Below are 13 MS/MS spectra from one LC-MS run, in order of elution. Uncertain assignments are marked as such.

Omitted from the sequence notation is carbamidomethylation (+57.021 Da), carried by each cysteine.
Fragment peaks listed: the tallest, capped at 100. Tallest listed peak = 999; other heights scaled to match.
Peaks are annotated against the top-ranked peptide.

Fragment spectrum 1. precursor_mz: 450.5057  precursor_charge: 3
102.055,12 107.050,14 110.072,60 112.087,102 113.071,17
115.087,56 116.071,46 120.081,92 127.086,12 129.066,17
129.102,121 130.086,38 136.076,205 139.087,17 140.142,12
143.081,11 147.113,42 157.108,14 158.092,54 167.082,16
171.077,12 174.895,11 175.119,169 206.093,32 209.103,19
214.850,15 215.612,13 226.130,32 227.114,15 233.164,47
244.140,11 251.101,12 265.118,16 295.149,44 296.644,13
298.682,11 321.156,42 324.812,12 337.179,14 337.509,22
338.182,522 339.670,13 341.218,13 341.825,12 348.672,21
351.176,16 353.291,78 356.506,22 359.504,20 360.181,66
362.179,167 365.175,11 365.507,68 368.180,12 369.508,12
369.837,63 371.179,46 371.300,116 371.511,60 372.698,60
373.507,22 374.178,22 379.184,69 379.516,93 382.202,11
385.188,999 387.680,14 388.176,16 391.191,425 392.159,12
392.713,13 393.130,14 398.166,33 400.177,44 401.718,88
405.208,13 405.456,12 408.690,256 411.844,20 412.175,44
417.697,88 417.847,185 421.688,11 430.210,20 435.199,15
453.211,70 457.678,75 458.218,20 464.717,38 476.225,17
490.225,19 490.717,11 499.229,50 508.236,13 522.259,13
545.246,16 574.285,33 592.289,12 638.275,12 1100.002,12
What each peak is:
175.119,y1 +R
338.182,y2 +Y
453.211,y3 +D
157.108,y1-H2O
158.092,y1-NH3
321.156,y2-NH3
435.199,y3-H2O
592.289,y4-NH3
296.644,y4-NH3^2
339.670,y5-H3PO4^2
464.717,y7-H3PO4^2
226.130,b2-H3PO4
393.130,b3-H2O
476.225,b4-H3PO4
457.678,b7-H3PO4^2
417.847,parent-H3PO4^3
112.087,immonium R-NH3
136.076,immonium Y
Sequence: S[Phospho]RSYS[Phospho]RDYR
Estimated confidence: 50%
Other contenders: S[Phospho]RS[Phospho]YSRDYR, probability 45%
The doubt is over which residue is modified.

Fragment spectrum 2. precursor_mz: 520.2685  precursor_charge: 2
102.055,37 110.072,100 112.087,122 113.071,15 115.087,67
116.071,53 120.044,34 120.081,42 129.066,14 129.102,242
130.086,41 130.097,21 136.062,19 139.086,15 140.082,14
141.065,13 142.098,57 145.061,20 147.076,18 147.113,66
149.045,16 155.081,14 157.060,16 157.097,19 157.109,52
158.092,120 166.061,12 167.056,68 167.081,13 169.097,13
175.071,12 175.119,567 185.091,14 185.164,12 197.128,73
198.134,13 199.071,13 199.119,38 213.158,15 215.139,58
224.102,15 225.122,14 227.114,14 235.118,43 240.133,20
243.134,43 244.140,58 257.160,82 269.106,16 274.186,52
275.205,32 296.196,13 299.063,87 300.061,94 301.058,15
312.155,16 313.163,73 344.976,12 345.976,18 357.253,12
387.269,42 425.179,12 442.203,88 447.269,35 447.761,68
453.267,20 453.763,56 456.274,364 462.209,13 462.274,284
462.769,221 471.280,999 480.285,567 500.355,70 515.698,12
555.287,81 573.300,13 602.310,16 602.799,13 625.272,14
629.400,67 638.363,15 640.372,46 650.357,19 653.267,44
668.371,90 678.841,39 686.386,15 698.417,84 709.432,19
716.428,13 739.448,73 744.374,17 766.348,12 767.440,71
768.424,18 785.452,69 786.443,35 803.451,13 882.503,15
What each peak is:
175.119,y1 +R
274.186,y2 +V
387.269,y3 +L
500.355,y4 +L
629.400,y5 +E
244.140,b2 +RS
653.267,b5 +S[Phospho]EL
766.348,b6 +L
157.109,y1-H2O
158.092,y1-NH3
257.160,y2-NH3
698.417,y6-H3PO4
785.452,y7-H3PO4
227.114,b2-NH3
313.163,b3-H3PO4
442.203,b4-H3PO4
555.287,b5-H3PO4
668.371,b6-H3PO4
767.440,b7-H3PO4
625.272,a5
471.280,parent-H3PO4^2
185.164,internal LV-CO
213.158,internal LV
215.139,internal EL-CO
225.122,internal EL-H2O
243.134,internal EL
102.055,immonium E
112.087,immonium R-NH3
Sequence: RSS[Phospho]ELLVR
Estimated confidence: 95%
Chemical formula: C40H75N14O16P
Calculated monoisotopic mass: 1038.5223 Da

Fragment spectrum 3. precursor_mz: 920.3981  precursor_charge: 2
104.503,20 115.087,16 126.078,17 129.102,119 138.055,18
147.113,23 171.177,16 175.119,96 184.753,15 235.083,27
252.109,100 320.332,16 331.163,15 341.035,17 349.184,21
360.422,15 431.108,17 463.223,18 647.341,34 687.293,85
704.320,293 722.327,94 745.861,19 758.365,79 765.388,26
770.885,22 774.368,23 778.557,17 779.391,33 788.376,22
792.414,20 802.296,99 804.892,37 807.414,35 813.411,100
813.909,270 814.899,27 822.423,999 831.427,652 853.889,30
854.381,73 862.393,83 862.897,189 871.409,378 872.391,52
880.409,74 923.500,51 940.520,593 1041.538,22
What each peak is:
175.119,y1 +R
349.184,y3 +SS
463.223,y4 +N
647.341,y6 +AL
940.520,y9 +PPV
252.109,b2 +NH
923.500,y9-NH3
745.861,y14-H3PO4^2
854.381,y15-H2O^2
235.083,b2-NH3
802.296,b7-H3PO4
871.409,parent-H3PO4^2
Sequence: NHS[Phospho]GSRT[Phospho]PPVALNSSR
Estimated confidence: 55%
Other contenders: NHSGS[Phospho]RT[Phospho]PPVALNSSR, probability 30%; NHS[Phospho]GS[Phospho]RTPPVALNSSR, probability 5%
The doubt is over which residue is modified.

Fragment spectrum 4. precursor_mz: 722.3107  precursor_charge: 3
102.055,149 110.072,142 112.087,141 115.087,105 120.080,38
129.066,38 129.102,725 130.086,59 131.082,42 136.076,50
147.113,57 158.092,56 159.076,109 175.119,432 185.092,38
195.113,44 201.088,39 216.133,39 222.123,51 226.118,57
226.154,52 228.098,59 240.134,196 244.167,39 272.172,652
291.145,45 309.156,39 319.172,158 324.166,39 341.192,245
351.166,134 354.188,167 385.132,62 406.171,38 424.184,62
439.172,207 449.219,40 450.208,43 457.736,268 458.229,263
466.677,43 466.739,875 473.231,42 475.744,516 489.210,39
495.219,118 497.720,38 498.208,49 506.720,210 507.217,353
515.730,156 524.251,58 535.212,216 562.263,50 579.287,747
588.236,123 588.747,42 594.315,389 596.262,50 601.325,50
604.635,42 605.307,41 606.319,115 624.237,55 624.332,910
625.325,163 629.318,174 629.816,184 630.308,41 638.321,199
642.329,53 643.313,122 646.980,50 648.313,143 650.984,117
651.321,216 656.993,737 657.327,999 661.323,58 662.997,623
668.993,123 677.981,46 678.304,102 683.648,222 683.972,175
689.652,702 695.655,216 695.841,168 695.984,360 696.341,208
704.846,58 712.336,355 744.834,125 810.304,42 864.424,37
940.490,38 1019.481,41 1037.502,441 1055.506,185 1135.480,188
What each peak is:
175.119,y1 +R
319.172,y3 +GS
579.287,y5 +PY
515.730,y8^2 +QRS[Phospho]
678.304,y11^2 +PLD
159.076,b2 +AS
643.313,b7
810.304,b8 +S[Phospho]
1135.480,b11 +PLD
158.092,y1-NH3
562.263,y5-NH3
648.313,y6-H3PO4
466.739,y8-H3PO4^2
506.720,y8-H2O^2
507.217,y8-NH3^2
524.251,y9-H3PO4^2
629.318,y11-H3PO4^2
228.098,b3-H2O
712.336,b8-H3PO4
1037.502,b11-H3PO4
661.323,b13-H3PO4^2
744.834,b14-H3PO4^2
131.082,a2
689.652,parent-H3PO4^3
112.087,immonium R-NH3
136.076,immonium Y
629.816,y11-H3PO4^2 M+1
Sequence: ASSSGPRS[Phospho]PLDQRS[Phospho]PYGSR
Estimated confidence: 98%
Chemical formula: C82H135N29O36P2
Calculated monoisotopic mass: 2163.9100 Da

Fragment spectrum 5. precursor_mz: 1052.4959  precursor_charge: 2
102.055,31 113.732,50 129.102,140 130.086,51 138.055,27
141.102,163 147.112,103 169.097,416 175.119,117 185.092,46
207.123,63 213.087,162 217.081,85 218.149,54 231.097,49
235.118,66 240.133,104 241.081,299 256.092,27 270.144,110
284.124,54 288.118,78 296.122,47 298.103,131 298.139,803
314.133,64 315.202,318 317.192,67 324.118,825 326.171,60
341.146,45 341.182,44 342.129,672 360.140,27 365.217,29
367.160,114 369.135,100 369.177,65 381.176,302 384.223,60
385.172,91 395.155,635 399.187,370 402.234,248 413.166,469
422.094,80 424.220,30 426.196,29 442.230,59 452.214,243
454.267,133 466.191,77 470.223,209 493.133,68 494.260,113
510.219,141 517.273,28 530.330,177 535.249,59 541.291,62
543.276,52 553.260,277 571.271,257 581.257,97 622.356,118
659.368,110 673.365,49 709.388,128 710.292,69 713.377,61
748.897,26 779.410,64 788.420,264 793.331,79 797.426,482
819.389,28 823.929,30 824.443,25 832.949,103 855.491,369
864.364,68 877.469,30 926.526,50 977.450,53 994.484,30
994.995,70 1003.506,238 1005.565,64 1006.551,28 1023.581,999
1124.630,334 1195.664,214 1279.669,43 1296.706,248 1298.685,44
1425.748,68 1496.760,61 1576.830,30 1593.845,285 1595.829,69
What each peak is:
147.112,y1 +K
218.149,y2 +A
315.202,y3 +P
402.234,y4 +S
530.330,y5 +K
659.368,y6 +E
855.491,y8 +PV
926.526,y9 +A
1023.581,y10 +P
1124.630,y11 +T
1195.664,y12 +A
1296.706,y13 +T
1425.748,y14 +E
713.377,y14^2
748.897,y15^2 +A
1593.845,y16 +P
797.426,y16^2
832.949,y17^2 +A
129.102,y1-H2O
130.086,y1-NH3
384.223,y4-H2O
1005.565,y10-H2O
1006.551,y10-NH3
1279.669,y13-NH3
1576.830,y16-NH3
788.420,y16-H2O^2
823.929,y17-H2O^2
824.443,y17-NH3^2
241.081,b2-H3PO4
342.129,b3-H3PO4
422.094,b3-H2O
413.166,b4-H3PO4
493.133,b4-H2O
510.219,b5-H3PO4
581.257,b6-H3PO4
710.292,b7-H3PO4
1003.506,parent-H3PO4^2
141.102,internal AP-CO
169.097,internal AP
185.092,internal SP
213.087,internal ET-H2O
231.097,internal ET
240.133,internal APA
270.144,internal TAP
298.139,internal PAE
326.171,internal PVE
341.182,internal TAPA
365.217,internal PAPV
369.177,internal APAE
399.187,internal ETAP
442.230,internal EKSP
454.267,internal PVEK
470.223,internal PAETA
494.260,internal PAPVE
571.271,internal PAETAT
622.356,internal PAPVEK
102.055,immonium E
Sequence: [Acetyl]-S[Phospho]ETAPAETATPAPVEKSPAK
Estimated confidence: 95%
Other contenders: [Acetyl]-SET[Phospho]APAETATPAPVEKSPAK, probability 5%
The doubt is over which residue is modified.
Chemical formula: C87H143N22O36P
Calculated monoisotopic mass: 2102.9773 Da

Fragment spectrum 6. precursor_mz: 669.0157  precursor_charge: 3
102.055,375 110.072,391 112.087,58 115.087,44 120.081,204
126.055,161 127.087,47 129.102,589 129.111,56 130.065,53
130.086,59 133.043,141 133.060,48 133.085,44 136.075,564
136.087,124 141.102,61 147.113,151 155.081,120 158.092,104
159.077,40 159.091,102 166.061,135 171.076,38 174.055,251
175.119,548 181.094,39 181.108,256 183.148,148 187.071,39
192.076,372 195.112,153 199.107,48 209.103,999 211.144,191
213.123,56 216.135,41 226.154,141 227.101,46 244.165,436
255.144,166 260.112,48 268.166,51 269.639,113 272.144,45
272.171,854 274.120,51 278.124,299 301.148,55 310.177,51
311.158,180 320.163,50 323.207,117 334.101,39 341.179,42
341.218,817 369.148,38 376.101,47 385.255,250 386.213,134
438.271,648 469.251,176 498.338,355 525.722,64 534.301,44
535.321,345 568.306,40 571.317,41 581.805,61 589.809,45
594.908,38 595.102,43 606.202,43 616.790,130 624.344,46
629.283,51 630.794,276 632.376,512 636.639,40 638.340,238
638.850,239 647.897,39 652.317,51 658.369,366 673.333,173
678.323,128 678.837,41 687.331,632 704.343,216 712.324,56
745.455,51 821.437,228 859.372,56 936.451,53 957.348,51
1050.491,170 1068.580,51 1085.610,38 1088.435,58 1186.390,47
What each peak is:
147.113,y1 +K
244.165,y2 +P
341.218,y3 +P
438.271,y4 +P
535.321,y5 +P
268.166,y5^2
632.376,y6 +P
745.455,y7 +L
647.897,y13^2
209.103,b2 +AH
376.101,b3 +S[Phospho]
525.722,b10^2
630.794,b12^2 +PL
687.331,b13^2 +L
129.102,y1-H2O
130.086,y1-NH3
226.154,y2-H2O
323.207,y3-H2O
278.124,b3-H3PO4
606.202,b5-H2O
581.805,b12-H3PO4^2
638.340,b13-H3PO4^2
678.323,b13-H2O^2
181.108,a2
110.072,immonium H
120.081,immonium F
Sequence: AHS[Phospho]FTSKGPGPLLPPPPPK
Estimated confidence: 98%
Chemical formula: C91H142N23O26P
Calculated monoisotopic mass: 2004.0234 Da

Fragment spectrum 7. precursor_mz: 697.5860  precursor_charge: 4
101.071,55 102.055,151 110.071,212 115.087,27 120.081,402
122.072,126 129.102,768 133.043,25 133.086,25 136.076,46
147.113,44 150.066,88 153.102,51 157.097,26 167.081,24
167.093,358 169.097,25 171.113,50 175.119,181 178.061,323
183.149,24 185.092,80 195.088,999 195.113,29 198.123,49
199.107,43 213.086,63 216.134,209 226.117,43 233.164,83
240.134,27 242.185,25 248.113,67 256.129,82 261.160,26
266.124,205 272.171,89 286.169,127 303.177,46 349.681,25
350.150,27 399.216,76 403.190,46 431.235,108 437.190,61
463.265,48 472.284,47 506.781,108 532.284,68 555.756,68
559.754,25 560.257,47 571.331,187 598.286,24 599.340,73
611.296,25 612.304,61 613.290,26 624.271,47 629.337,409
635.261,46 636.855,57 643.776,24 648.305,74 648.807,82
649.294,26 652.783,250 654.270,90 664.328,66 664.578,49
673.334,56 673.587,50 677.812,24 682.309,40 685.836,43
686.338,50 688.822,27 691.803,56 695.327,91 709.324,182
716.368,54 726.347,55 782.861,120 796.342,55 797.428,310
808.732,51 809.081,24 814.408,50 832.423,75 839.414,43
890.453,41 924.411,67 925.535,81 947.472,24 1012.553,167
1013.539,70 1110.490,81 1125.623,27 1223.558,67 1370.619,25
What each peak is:
175.119,y1 +R
303.177,y3 +AG
431.235,y5 +GA
532.284,y6 +T
629.337,y7 +P
796.342,y8 +S[Phospho]
612.304,y12^2
685.836,y13^2 +F
195.088,b2 +GH
266.124,b3 +A
437.190,b5 +GN
403.190,b8^2 +PRD
559.754,b11^2 +PTD
624.271,b12^2 +E
652.783,b13^2 +G
709.324,b14^2 +I
782.861,b15^2 +F
839.414,b16^2 +I
349.681,y8-H3PO4^2
797.428,y9-H3PO4
399.216,y9-H3PO4^2
925.535,y10-H3PO4
463.265,y10-H3PO4^2
1012.553,y11-H3PO4
506.781,y11-H3PO4^2
1125.623,y12-H3PO4
636.855,y13-H3PO4^2
248.113,b3-H2O
643.776,b13-H2O^2
167.093,a2
171.113,internal GI
185.092,internal DP-CO
198.123,internal SK-H2O
199.107,internal PT
213.086,internal DP
216.134,internal SK
233.164,internal IF-CO
256.129,internal PTG
261.160,internal IF
102.055,immonium E
110.071,immonium H
120.081,immonium F
686.338,y13^2 M+1
Sequence: GHAGNPRDPTDEGIFISKVS[Phospho]PTGAAGR
Estimated confidence: 99%
Chemical formula: C115H184N37O42P
Calculated monoisotopic mass: 2786.3137 Da

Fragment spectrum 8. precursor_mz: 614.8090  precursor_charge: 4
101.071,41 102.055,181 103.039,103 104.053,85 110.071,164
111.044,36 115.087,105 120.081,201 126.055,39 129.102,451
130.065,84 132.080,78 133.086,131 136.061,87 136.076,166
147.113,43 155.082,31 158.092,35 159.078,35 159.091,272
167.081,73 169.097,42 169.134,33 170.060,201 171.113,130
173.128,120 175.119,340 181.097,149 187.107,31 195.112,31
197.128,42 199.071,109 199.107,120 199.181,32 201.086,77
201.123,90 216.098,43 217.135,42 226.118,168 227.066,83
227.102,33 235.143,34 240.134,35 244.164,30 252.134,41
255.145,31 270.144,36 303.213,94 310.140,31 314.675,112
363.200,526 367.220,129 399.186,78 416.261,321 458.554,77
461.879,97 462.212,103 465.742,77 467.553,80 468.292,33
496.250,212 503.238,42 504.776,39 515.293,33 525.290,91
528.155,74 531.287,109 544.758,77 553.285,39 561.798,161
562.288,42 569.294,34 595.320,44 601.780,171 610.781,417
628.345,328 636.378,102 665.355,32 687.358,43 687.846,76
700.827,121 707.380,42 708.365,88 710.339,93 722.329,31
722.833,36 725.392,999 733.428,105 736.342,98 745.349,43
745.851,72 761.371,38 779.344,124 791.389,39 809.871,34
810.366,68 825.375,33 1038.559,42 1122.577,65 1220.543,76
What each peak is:
175.119,y1 +R
416.261,y3 +LQ
531.287,y4 +D
628.345,y5 +P
314.675,y5^2
725.392,y6 +P
363.200,y6^2
1038.559,y9 +AEI
503.238,b8^2
1220.543,b10 +TN
610.781,b10^2
745.349,b13^2 +PTA
809.871,b14^2 +E
761.371,b20^3
158.092,y1-NH3
707.380,y6-H2O
708.365,y6-NH3
504.776,b9-H3PO4^2
544.758,b9-H2O^2
1122.577,b10-H3PO4
561.798,b10-H3PO4^2
601.780,b10-H2O^2
700.827,b12-H2O^2
736.342,b13-H2O^2
171.113,internal PT-CO
181.097,internal PT-H2O
195.112,internal PP
199.107,internal PT
201.086,internal AE
216.098,internal TN
252.134,internal PTA-H2O
270.144,internal PTA
310.140,internal PPD
399.186,internal PTAE
101.071,immonium Q
102.055,immonium E
104.053,immonium M
110.071,immonium H
745.851,b13^2 M+1
Sequence: S[Phospho]KRHTLAMTNPTAEIPPDLQR
Estimated confidence: 60%
Other contenders: SKRHT[Phospho]LAMTNPTAEIPPDLQR, probability 35%
The doubt is over which residue is modified.

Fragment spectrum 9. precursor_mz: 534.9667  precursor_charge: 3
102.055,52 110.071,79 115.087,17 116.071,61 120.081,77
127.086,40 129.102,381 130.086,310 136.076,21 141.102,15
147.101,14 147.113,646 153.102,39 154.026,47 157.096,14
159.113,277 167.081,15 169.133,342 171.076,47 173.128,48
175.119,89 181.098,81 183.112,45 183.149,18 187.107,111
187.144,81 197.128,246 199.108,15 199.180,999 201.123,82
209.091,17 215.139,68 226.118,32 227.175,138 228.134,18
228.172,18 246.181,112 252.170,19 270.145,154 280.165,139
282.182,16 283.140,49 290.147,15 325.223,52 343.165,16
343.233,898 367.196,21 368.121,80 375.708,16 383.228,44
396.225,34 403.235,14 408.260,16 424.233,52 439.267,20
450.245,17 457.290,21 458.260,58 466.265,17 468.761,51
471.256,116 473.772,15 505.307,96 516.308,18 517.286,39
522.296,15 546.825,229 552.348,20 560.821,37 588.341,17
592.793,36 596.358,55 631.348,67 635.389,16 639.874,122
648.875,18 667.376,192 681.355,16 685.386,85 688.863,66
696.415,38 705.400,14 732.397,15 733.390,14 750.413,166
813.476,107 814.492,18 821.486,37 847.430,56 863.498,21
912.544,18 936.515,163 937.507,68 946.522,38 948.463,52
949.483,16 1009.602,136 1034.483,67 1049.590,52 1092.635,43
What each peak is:
147.113,y1 +K
246.181,y2 +V
343.233,y3 +P
458.260,y4 +D
685.386,y6 +NI
813.476,y7 +K
912.544,y8 +V
1009.602,y9 +P
505.307,y9^2
688.863,y12^2 +SVT[Phospho]
227.175,b2 +II
129.102,y1-H2O
130.086,y1-NH3
228.172,y2-H2O
325.223,y3-H2O
667.376,y6-H2O
1092.635,y10-H3PO4
546.825,y10-H3PO4^2
596.358,y11-H3PO4^2
639.874,y12-H3PO4^2
696.415,y13-H3PO4^2
199.180,a2
159.113,internal SV-CO
169.133,internal PV-CO
173.128,internal IS-CO
183.112,internal IS-H2O
187.107,internal SV
197.128,internal PV
201.123,internal IS
228.134,internal NI
368.121,internal SVT[Phospho]
439.267,internal PVKN
471.256,internal KNID
552.348,internal PVKNI
Sequence: IISVT[Phospho]PVKNIDPVK
Estimated confidence: 99%
Chemical formula: C70H124N17O23P
Calculated monoisotopic mass: 1601.8794 Da

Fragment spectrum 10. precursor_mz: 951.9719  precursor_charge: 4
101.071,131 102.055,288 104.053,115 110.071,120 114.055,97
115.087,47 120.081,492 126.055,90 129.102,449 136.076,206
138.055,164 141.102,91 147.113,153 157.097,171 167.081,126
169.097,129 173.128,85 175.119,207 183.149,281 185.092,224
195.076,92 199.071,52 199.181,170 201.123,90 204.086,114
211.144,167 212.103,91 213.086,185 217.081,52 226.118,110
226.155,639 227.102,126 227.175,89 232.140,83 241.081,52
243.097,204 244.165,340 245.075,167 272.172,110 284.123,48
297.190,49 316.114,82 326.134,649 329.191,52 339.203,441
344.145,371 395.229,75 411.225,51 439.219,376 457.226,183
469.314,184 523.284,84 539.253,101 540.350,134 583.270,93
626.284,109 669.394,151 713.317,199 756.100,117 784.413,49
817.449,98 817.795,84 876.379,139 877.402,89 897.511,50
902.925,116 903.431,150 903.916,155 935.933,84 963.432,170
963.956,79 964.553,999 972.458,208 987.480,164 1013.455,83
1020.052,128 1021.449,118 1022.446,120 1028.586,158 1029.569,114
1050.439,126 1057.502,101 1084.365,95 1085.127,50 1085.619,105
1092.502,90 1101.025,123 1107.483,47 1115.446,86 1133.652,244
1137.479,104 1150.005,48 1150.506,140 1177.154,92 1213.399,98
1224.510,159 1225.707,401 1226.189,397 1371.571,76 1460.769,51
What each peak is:
147.113,y1 +K
244.165,y2 +P
469.314,y4 +PK
540.350,y5 +A
669.394,y6 +E
784.413,y7 +D
897.511,y8 +L
964.553,y18^2
1028.586,y19^2 +Q
1085.127,y20^2 +L
1133.652,y21^2 +P
756.100,y21^3
1177.154,y22^2 +S
1225.707,y23^2 +P
817.449,y23^3
227.175,b2 +LL
1084.365,b9
1213.399,b10 +E
129.102,y1-H2O
226.155,y2-H2O
1020.052,y19-NH3^2
1115.446,b10-H3PO4
199.181,a2
297.190,internal APK
316.114,internal DEA
339.203,internal PLQ
395.229,internal PSPL
523.284,internal PSPLQ
101.071,immonium Q
102.055,immonium E
Sequence: LLEDS[Phospho]DSEDEAAPSPLQPALRPNPTAILDEAPKPK
Estimated confidence: 45%
Other contenders: LLEDSDS[Phospho]EDEAAPSPLQPALRPNPTAILDEAPKPK, probability 40%
The doubt is over which residue is modified.

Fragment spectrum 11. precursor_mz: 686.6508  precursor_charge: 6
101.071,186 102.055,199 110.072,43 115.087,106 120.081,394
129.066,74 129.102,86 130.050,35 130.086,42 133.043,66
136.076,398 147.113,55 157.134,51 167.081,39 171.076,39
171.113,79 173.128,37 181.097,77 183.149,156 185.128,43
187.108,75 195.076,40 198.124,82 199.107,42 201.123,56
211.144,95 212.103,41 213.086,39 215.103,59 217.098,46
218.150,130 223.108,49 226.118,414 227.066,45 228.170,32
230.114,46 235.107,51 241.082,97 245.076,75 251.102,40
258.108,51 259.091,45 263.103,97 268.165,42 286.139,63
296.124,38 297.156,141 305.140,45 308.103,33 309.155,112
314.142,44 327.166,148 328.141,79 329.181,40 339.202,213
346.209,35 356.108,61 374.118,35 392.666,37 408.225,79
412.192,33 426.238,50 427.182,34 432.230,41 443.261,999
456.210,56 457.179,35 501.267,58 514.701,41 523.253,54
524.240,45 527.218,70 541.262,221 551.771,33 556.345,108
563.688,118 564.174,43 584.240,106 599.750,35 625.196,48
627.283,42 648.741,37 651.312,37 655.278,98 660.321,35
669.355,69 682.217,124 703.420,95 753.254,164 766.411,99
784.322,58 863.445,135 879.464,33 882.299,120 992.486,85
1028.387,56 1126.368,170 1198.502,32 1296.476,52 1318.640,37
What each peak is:
147.113,y1 +K
218.150,y2 +A
346.209,y3 +Q
443.261,y4 +P
556.345,y5 +I
703.420,y6 +F
863.445,y7 +C
432.230,y7^2
992.486,y8 +E
1318.640,y11 +PTQ
625.196,b5
682.217,b6 +G
753.254,b7 +A
882.299,b8 +E
1126.368,b10 +ED
563.688,b10^2
1296.476,b12 +VA
648.741,b12^2
129.102,y1-H2O
130.086,y1-NH3
201.123,y2-NH3
329.181,y3-NH3
426.238,y4-NH3
551.771,y9-H2O^2
651.312,y11-NH3^2
412.192,b4-H3PO4
527.218,b5-H3PO4
584.240,b6-H3PO4
655.278,b7-H3PO4
328.141,b7-H3PO4^2
784.322,b8-H3PO4
392.666,b8-H3PO4^2
1028.387,b10-H3PO4
514.701,b10-H3PO4^2
1198.502,b12-H3PO4
599.750,b12-H3PO4^2
129.066,internal GA
157.134,internal AL-CO
171.113,internal VA
181.097,internal TP-H2O
183.149,internal PI-CO
185.128,internal AL
187.108,internal DV-CO
198.124,internal QP-CO
199.107,internal TP
211.144,internal PI
212.103,internal QT-H2O
213.086,internal DP
215.103,internal DV
223.108,internal SY-CO
226.118,internal QP
227.066,internal ED-H2O
230.114,internal QT
241.082,internal EE-H2O
245.076,internal ED
251.102,internal SY
258.108,internal QE
259.091,internal EE
286.139,internal DVA
297.156,internal PQA
309.155,internal PQT-H2O
327.166,internal PQT
339.202,internal PIQ
356.108,internal EED-H2O
374.118,internal EED
456.210,internal PTQE
541.262,internal PQTVD
101.071,immonium Q
102.055,immonium E
120.081,immonium F
133.043,immonium C(cam)
136.076,immonium Y
Sequence: ARDS[Phospho]DGAEEDVALTSYGTPIQPQTVDPTQECFIPQAK
Estimated confidence: 90%
Chemical formula: C172H269N46O67PS
Calculated monoisotopic mass: 4113.8515 Da

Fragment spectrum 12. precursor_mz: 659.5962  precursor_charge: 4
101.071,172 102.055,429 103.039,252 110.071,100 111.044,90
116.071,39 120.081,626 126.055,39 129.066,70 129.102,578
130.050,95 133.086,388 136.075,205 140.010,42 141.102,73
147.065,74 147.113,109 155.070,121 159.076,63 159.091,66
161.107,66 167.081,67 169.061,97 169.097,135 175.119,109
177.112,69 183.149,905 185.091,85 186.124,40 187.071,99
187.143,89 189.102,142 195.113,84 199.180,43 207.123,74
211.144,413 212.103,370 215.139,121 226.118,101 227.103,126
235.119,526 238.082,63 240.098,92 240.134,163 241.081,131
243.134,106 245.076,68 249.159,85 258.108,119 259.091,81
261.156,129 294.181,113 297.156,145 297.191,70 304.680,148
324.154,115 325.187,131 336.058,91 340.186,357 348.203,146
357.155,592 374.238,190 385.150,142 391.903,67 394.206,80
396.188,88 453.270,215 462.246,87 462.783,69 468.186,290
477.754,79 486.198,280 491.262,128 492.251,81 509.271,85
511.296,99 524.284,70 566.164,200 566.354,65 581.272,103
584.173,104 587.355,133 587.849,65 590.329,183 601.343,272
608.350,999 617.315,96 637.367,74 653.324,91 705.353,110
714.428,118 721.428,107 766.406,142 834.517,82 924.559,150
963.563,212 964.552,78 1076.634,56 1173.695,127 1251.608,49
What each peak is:
147.113,y1 +K
261.156,y2 +N
374.238,y3 +I
511.296,y4 +H
608.350,y5 +P
304.680,y5^2
721.428,y6 +I
834.517,y7 +L
963.563,y8 +E
1076.634,y9 +I
1173.695,y10 +P
587.355,y10^2
391.903,y10^3
169.061,b2 +[Gln->pyro-Glu]-QG
336.058,b3 +S[Phospho]
584.173,b5 +FT
129.102,y1-H2O
238.082,b3-H3PO4
385.150,b4-H3PO4
486.198,b5-H3PO4
566.164,b5-H2O
1251.608,b12-H3PO4
325.187,internal PNI
340.186,internal PIE
348.203,internal IPH
396.188,internal PSPN
453.270,internal IPIE
462.246,internal PHIN
509.271,internal PSPNI
566.354,internal PIELI
101.071,immonium Q
102.055,immonium E
110.071,immonium H
120.081,immonium F
Sequence: [Gln->pyro-Glu]-QGS[Phospho]FTIEKPSPNIPIELIPHINK
Estimated confidence: 98%
Chemical formula: C118H188N29O37P
Calculated monoisotopic mass: 2634.3459 Da

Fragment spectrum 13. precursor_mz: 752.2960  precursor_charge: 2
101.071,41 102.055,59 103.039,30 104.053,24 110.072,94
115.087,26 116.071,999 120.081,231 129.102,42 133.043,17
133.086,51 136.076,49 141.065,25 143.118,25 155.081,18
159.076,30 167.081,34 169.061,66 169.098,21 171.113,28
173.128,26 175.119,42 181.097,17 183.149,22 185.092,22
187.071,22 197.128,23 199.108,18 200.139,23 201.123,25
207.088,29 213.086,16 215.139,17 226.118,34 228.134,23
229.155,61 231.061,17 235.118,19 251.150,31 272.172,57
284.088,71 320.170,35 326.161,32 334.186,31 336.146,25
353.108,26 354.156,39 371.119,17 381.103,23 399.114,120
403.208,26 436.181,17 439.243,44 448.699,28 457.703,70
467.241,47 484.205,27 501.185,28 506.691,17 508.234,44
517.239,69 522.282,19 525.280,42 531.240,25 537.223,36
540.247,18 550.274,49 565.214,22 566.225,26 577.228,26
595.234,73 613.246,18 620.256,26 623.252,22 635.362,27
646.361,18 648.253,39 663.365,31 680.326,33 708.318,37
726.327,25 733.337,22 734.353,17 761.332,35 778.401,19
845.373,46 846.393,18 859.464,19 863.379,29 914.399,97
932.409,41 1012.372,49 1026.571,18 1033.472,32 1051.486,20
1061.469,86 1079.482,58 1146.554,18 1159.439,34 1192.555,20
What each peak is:
116.071,y1 +P
229.155,y2 +L
187.071,b2 +EG
169.061,b2-H2O
284.088,b3-H2O
399.114,b4-H2O
613.246,b6-H3PO4
726.327,b7-H3PO4
863.379,b8-H3PO4
102.055,a1
159.076,a2
565.214,internal LHS[Phospho]F
110.072,immonium H
120.081,immonium F
Sequence: EGDDLT[Phospho]LHS[Phospho]FLP
Estimated confidence: 99%
Chemical formula: C60H92N14O27P2
Calculated monoisotopic mass: 1502.5732 Da

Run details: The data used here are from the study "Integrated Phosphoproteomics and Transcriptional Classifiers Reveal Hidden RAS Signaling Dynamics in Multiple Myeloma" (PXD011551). The sample is from Homo sapiens. The sample: health: multiple myeloma; strain: AMO-1; extract: phosphopeptide enrichment (Fe3+-IMAC). Proteolysis was carried out with trypsin. Fragment spectra were generated by HCD and measured on Q Exactive Plus.